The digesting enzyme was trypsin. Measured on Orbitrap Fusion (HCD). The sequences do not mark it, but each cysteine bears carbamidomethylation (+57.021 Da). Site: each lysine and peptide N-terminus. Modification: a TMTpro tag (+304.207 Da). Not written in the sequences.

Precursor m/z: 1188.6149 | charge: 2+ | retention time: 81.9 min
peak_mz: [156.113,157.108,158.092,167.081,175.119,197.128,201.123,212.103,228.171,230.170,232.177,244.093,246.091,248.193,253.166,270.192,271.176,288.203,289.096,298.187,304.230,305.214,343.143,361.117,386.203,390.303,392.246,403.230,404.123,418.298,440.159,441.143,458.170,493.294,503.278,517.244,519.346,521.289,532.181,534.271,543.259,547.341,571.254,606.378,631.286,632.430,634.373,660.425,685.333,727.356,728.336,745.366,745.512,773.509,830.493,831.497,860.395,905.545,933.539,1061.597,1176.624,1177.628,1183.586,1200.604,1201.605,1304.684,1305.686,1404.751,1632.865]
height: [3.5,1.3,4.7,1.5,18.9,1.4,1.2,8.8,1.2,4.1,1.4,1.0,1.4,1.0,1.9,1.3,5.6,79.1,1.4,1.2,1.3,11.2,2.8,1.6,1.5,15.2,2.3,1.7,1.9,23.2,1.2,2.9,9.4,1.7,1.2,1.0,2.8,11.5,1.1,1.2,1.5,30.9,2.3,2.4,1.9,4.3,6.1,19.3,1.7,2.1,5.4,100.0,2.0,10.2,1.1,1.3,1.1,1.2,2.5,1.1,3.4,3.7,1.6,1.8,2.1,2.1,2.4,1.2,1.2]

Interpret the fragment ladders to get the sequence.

Since the precursor at m/z 1188.6149 has charge 2+, its neutral mass is 2375.215 Da.

From a start of water plus a proton (19.018), the y ions read from the C-terminal end:
y1 175.119: +156.101 = R
y2 288.203: +113.084 = L/I
y3 403.230: +115.027 = D
y4 534.271: +131.041 = M
y6 745.366: +211.095 = maybe N + P; order not shown
y7 860.395: +115.029 = D
y(n) 1200.604: +340.209 = a gap (residues unknown)
Delta mass, final y ion to intact peptide (MH+): 1175.62 = a gap (residues unknown)

Take a proton (1.007) as the start and read the b series from the N-terminus:
b1 418.298: +417.291 = L/I with the terminal +304.21
b2 547.341: +129.043 = E
b3 660.425: +113.084 = L/I
b4 773.509: +113.084 = L/I
b5 933.539: +160.030 = C(+57.02)
b6 1061.597: +128.058 = Q
b7 1176.624: +115.027 = D
b8 1304.684: +128.060 = Q

b 1304.684 plus y 860.395 differs from the neutral mass plus two protons by 212.15 = maybe L/I + V; order not shown

Reading, N- to C-terminus: LELLCQDQ{212.15}D{211.095}MDLR (unresolved stretches are given as masses). Each L may be isoleucine.

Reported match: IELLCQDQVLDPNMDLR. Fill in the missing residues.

212.15: VL, 212.152 by calculation
211.095: PN, 211.096 by calculation
Calculated mass 2375.215 Da; observed 2375.215 Da.

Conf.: 99%
Peak labels:
mz,ion
157.11,y1-H2O
158.09,y1-NH3
175.12,y1
212.10,int. PN
244.09,int. QD
246.09,int. NM
270.19,y2-H2O
271.18,y2-NH3
288.20,y2
289.10,int. CQ
305.21,intact tag
343.14,int. PNM
361.12,int. NMD
386.20,y3-NH3
390.30,a1
403.23,y3
404.12,int. CQD
418.30,b1
458.17,int. DPNM
517.24,y4-NH3
519.35,a2
532.18,int. CQDQ
534.27,y4
547.34,b2
571.25,int. PNMDL
631.29,y5-NH3
632.43,a3
660.43,b3
727.36,y6-H2O
728.34,y6-NH3
745.37,y6
745.51,a4
773.51,b4
860.40,y7
905.55,a5
933.54,b5
1061.60,b6
1176.62,b7
1177.63,b7 13C
1183.59,y10-NH3
1200.60,y10
1201.61,y10 13C
1304.68,b8
1305.69,b8 13C